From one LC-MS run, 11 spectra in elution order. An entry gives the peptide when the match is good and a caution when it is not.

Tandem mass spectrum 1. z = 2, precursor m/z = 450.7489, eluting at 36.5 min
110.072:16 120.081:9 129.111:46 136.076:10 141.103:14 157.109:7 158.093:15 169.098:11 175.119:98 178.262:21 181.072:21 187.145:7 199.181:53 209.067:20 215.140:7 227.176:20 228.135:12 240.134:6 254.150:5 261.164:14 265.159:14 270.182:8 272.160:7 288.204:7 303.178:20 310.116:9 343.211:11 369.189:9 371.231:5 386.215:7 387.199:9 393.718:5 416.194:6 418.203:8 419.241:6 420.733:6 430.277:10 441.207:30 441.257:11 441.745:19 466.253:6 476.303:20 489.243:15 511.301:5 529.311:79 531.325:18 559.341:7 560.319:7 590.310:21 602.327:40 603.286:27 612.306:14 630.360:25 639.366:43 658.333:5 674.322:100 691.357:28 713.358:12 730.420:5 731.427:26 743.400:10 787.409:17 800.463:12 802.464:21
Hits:
* LLAGQN[Deamidated]GAR - 98%
Calculated monoisotopic mass: 899.4825 Da
Precursor error: +0.9 ppm
Species: Rhizobium etli
Identified fragments:
y1: 175.12
y3: 303.18
y4: 418.20
y6: 603.29
y7: 674.32
y8: 787.41
b2: 227.18
y1-H2O: 157.11
y1-NH3: 158.09
a2: 199.18
precursor-H2O++: 441.75

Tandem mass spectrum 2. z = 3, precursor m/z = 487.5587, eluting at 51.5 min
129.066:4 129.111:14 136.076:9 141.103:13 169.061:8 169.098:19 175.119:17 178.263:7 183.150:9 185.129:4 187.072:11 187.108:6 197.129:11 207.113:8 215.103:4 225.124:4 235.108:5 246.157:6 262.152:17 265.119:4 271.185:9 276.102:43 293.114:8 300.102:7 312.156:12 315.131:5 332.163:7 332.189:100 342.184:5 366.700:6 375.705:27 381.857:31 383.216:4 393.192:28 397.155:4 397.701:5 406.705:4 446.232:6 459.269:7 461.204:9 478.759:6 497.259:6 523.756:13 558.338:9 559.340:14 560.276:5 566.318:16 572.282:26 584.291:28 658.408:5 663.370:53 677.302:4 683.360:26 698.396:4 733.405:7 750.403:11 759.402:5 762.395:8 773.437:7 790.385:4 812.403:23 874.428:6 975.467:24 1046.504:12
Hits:
* EGMPAYEVSNHAR - 99%
Calculated monoisotopic mass: 1459.6514 Da
Precursor error: +2.0 ppm
Species: Rhizobium etli
Identified fragments:
y1: 175.12
y2: 246.16
y3: 383.22
y4: 497.26
y5: 584.29
y6: 683.36
y6++: 342.18
y7: 812.40
y7++: 406.71
y8: 975.47
y9: 1046.50
y9++: 523.76
y10++: 572.28
y10+++: 381.86
b2: 187.07
y7-H2O++: 397.70
b2-H2O: 169.06
b3-H2O: 300.10
b4-H2O: 397.16
internal-PAY: 332.16
internal-PAYE: 461.20
internal-PAYEV: 560.28
Y immonium: 136.08

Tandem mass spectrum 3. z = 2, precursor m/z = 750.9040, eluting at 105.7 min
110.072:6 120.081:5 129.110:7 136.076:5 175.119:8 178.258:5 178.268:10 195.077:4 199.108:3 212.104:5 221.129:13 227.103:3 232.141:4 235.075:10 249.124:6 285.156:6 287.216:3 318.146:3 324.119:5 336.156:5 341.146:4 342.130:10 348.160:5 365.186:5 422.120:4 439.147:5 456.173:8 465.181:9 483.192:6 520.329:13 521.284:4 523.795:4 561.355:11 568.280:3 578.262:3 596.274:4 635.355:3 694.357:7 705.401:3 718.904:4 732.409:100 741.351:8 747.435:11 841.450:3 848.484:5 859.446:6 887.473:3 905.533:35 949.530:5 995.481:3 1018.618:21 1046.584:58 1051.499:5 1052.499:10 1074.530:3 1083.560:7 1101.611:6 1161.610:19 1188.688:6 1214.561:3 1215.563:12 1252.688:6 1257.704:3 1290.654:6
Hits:
* VAFVGNAAIANAEPR isolated at M+1 - 30%
Identified fragments:
y1: 175.12
y8: 841.45
y11: 1083.56
y5-H2O: 568.28
F immonium: 120.08

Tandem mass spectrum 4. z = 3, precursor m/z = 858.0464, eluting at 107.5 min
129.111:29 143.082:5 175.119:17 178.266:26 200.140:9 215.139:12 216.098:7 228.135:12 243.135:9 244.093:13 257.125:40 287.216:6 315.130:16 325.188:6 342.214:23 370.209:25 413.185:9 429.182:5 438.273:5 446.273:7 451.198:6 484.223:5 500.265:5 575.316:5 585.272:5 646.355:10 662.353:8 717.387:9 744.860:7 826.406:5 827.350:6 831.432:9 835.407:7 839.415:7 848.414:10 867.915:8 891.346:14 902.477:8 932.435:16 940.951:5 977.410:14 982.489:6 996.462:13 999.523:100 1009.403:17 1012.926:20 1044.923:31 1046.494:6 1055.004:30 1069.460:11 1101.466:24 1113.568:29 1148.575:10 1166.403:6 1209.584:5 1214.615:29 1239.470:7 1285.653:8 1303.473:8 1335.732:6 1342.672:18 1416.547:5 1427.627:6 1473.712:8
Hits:
* AANIIAGGC[Carbamidomethyl]DIVLHC[Carbamidomethyl]N[Deamidated]GHMDEM[Oxidation]R isolated at M+1 - 50%
Identified fragments:
y1: 175.12
y3: 451.20
y7: 891.35
y9: 1166.40
y10: 1303.47
y11: 1416.55
y17++: 1009.40
y18++: 1044.92
y19++: 1101.47
b2: 143.08
b3: 257.13
b4: 370.21
y7-CH4SO: 827.35
y10-CH4SO: 1239.47
y17-CH4SO++: 977.41
y18-CH4SO++: 1012.93
y19-CH4SO++: 1069.46
a4: 342.21

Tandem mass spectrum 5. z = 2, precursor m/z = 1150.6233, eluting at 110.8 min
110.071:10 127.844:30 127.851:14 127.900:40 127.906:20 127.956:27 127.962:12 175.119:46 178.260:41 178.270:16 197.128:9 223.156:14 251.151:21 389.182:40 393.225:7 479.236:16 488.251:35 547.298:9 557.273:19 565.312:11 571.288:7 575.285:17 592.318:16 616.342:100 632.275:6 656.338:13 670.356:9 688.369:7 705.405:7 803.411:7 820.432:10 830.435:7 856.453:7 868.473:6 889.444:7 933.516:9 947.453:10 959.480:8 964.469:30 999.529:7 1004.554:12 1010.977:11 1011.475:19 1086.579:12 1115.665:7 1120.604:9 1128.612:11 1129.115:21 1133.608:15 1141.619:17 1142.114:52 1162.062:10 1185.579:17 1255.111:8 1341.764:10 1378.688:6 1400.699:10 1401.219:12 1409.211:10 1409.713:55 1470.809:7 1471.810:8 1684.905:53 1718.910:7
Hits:
* HIAATAPLAIRPEEVDAAVAER - 90%
Calculated monoisotopic mass: 2299.2284 Da
Precursor error: +1.6 ppm
Species: Rhizobium etli
Cleavage: one end was not made by the enzyme
Identified fragments:
y1: 175.12
y6: 616.34
y8: 830.44
y9: 959.48
y11: 1185.58
y16++: 868.47
b2: 251.15
b4: 393.23
b6: 565.31
b11: 1115.67
b13: 1341.76
b14: 1470.81
b16: 1684.91
y16-NH3: 1718.91
b6-H2O: 547.30
a2: 223.16
precursor-H2O++: 1141.62
precursor-NH3++: 1142.11
H immonium: 110.07
b14 M+1: 1471.81

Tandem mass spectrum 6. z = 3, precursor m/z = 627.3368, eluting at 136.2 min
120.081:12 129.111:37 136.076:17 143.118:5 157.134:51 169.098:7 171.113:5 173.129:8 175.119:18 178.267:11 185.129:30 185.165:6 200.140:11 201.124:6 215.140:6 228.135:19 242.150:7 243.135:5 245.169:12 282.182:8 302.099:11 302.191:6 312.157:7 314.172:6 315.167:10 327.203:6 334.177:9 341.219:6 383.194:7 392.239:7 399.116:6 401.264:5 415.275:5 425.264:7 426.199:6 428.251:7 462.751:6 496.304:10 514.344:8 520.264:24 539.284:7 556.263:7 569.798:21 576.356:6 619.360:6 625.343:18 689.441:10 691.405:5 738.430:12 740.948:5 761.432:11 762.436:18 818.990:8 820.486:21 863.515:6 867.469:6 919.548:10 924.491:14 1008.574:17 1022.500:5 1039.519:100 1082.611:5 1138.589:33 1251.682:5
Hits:
* ALESLNLVN[Deamidated]GEIEAHIR isolated at M+1 - 90%
Calculated monoisotopic mass: 1877.9847 Da
Species: Rhizobium etli
Identified fragments:
y1: 175.12
y3: 425.26
y4: 496.30
y5: 625.34
y6: 738.43
y7: 867.47
y8: 924.49
y8++: 462.75
y9: 1039.52
y9++: 520.26
y10: 1138.59
y10++: 569.80
y11: 1251.68
b2: 185.13
b3: 314.17
y9-NH3: 1022.50
b4-H2O: 383.19
a2: 157.13
internal-SL-CO: 173.13
internal-LN-CO: 200.14
internal-SL: 201.12
internal-LE-CO: 215.14
internal-LN: 228.14
internal-LE: 243.14
internal-N[Deamidated]GE: 302.10
internal-SLN: 315.17
internal-NLV: 327.20
internal-LNL: 341.22
internal-SLNL: 428.25

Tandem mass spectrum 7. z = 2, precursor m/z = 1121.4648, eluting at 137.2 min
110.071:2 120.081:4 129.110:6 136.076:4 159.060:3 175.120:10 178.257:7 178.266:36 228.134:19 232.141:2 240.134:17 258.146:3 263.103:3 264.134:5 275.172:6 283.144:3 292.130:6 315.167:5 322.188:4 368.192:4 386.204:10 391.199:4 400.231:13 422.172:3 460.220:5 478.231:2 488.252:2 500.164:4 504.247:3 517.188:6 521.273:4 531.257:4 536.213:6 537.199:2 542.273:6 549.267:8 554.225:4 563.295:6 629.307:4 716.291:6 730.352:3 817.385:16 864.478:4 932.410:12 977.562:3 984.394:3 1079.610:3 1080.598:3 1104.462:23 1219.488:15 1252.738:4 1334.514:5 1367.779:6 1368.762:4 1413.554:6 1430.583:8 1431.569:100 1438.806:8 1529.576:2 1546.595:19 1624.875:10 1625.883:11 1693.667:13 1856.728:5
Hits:
* ASVQYFDPDN[Deamidated]GDDSTSGYFR - 99%
Calculated monoisotopic mass: 2240.9134 Da
Precursor error: +0.7 ppm
Species: Rhizobium etli
Identified fragments:
y1: 175.12
y2: 322.19
y4: 542.27
y5: 629.31
y6: 730.35
y7: 817.39
y8: 932.41
y10: 1104.46
y11: 1219.49
y12: 1334.51
y13: 1431.57
y13++: 716.29
y14: 1546.60
y15: 1693.67
y16: 1856.73
b3: 258.15
b4: 386.20
b5: 549.27
y13-H2O: 1413.55
y14-NH3: 1529.58
b3-H2O: 240.13
b4-H2O: 368.19
b5-H2O: 531.26
a5: 521.27
internal-VQ: 228.13
internal-FD: 263.10
internal-QY-CO: 264.13
internal-QY: 292.13
internal-SVQ: 315.17
internal-VQY: 391.20
internal-SVQY: 478.23
internal-PDN[Deamidated]GD: 500.16
internal-QYFD: 554.23
F immonium: 120.08
Y immonium: 136.08

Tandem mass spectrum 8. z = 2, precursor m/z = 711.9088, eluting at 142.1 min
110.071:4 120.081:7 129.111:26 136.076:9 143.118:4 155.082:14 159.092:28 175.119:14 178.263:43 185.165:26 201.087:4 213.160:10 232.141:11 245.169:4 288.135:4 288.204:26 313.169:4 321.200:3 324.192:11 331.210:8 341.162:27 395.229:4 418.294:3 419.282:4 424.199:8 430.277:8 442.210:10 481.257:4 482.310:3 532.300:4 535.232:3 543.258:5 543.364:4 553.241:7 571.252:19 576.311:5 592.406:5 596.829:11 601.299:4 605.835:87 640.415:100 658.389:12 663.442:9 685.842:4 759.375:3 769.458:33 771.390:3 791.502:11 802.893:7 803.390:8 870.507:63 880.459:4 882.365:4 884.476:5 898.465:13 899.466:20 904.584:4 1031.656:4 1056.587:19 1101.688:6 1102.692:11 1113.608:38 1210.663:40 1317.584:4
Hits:
* LVPGWTQ[Deamidated]PIVVGR - 99%
Calculated monoisotopic mass: 1421.8031 Da
Precursor error: -0.0 ppm
Identified fragments:
y1: 175.12
y2: 232.14
y3: 331.21
y4: 430.28
y5: 543.36
y6: 640.42
y7: 769.46
y8: 870.51
y9: 1056.59
y10: 1113.61
y11: 1210.66
y11++: 605.84
b2: 213.16
b8: 880.46
y11-H2O++: 596.83
a2: 185.17
internal-PG: 155.08
internal-WT: 288.14
internal-PGW: 341.16
internal-PGWT: 442.21
internal-PGWTQ[Deamidated]: 571.25
W immonium: 159.09

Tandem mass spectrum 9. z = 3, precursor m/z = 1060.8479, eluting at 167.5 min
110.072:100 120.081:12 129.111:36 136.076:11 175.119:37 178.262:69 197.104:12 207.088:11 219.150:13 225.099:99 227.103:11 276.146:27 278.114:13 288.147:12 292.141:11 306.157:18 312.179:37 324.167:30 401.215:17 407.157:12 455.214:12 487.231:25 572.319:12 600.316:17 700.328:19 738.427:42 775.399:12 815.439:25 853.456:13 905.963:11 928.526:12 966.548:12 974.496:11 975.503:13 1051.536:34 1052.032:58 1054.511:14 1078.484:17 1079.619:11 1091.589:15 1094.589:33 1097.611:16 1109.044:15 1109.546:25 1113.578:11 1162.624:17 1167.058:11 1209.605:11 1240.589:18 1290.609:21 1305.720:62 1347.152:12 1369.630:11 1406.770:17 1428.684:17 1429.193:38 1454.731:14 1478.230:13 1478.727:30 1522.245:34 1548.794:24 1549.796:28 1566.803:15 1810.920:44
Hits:
* HSVYLTFDDGPHPFC[Carbamidomethyl]TPEILDILAEHR isolated at M+1 - 99%
Calculated monoisotopic mass: 3178.5182 Da
Species: Rhizobium etli
Identified fragments:
y1: 175.12
y2: 312.18
y6: 738.43
y7: 853.46
y8: 966.55
y9: 1079.62
y11: 1305.72
y12: 1406.77
y13: 1566.80
y15: 1810.92
y15++: 905.96
y16++: 974.50
y18++: 1051.54
y19++: 1109.04
y22++: 1290.61
y23++: 1347.15
y24++: 1428.68
y25++: 1478.23
b2: 225.10
b3: 324.17
b4: 487.23
b5: 600.32
b9: 1078.48
b12: 1369.63
y13-H2O: 1548.79
b2-H2O: 207.09
b3-H2O: 306.16
a2: 197.10
a5: 572.32
precursor-H2O+++: 1054.51
internal-PE: 227.10
internal-GPH: 292.14
H immonium: 110.07
F immonium: 120.08
Y immonium: 136.08
y18++ M+1: 1052.03
y19++ M+1: 1109.55
y24++ M+1: 1429.19
y25++ M+1: 1478.73
y13-H2O M+1: 1549.80

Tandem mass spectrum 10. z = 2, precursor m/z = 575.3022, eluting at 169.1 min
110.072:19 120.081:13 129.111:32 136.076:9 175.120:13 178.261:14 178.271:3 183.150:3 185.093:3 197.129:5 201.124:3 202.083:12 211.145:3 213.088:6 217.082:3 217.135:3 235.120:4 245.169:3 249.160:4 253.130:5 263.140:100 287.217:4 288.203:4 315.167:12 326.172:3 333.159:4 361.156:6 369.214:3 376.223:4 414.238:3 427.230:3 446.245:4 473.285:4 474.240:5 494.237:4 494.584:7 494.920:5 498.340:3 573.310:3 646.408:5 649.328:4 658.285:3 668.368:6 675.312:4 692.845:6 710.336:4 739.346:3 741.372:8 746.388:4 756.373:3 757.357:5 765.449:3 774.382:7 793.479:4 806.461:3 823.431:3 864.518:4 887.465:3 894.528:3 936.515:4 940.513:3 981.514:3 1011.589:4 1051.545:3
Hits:
* SNLVGM[Oxidation]GVIPF - 99%
Calculated monoisotopic mass: 1148.5900 Da
Precursor error: -0.1 ppm
Species: Rhizobium etli
Cleavage: one end was not made by the enzyme
Identified fragments:
y2: 263.14
y3: 376.22
b2: 202.08
b3: 315.17
b4: 414.24
b7: 675.31
b8: 774.38
b9: 887.47
b7-NH3: 658.29
b8-H2O: 756.37
b8-NH3: 757.36
a8: 746.39
internal-VGM[Oxidation]G: 361.16
F immonium: 120.08

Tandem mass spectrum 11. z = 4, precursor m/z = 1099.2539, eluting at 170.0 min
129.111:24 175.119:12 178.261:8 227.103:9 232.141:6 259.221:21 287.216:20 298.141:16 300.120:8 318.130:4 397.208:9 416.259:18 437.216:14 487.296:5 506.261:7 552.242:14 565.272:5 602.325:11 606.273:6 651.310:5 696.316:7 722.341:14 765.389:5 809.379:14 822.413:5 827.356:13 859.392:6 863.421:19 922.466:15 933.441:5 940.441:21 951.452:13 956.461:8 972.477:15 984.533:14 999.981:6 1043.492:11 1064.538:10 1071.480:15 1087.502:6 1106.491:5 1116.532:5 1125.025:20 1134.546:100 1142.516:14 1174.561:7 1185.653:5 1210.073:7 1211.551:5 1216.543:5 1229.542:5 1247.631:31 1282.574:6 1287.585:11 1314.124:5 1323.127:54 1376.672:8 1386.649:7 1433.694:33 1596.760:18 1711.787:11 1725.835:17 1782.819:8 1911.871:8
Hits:
* IDAHQMMLMASASETMPEAVYSSWPLEVAEDLHSEHHGR isolated at M+1 - 99%
Calculated monoisotopic mass: 4391.9708 Da
Species: Rhizobium etli
Identified fragments:
y1: 175.12
y2: 232.14
y4: 506.26
y6: 722.34
y7: 859.39
y8: 972.48
y9: 1087.50
y10: 1216.54
y11: 1287.59
y12: 1386.65
y15: 1725.84
y15++: 863.42
y16++: 956.46
y17++: 999.98
y18++: 1043.49
y19++: 1125.03
y20++: 1174.56
y21++: 1210.07
y23++: 1323.13
b4: 437.22
b5: 565.27
b6: 696.32
b7: 827.36
b8: 940.44
b9: 1071.48
b10: 1142.52
b11: 1229.54
y23-H2O++: 1314.12
b11-H2O: 1211.55
b11-H2O++: 606.27
b12-H2O: 1282.57
internal-PE: 227.10
internal-PEA: 298.14
internal-SET-H2O: 300.12
internal-SET: 318.13
internal-PEAV: 397.21

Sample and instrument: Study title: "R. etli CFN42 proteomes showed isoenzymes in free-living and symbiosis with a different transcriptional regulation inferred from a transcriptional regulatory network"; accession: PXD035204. This sample is of Rhizobium etli CFN 42 origin. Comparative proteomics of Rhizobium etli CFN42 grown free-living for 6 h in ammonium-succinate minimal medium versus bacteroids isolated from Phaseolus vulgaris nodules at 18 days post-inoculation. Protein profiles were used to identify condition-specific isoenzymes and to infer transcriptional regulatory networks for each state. Proteins were digested with trypsin. The instrument was LTQ, and the fragmentation method was HCD.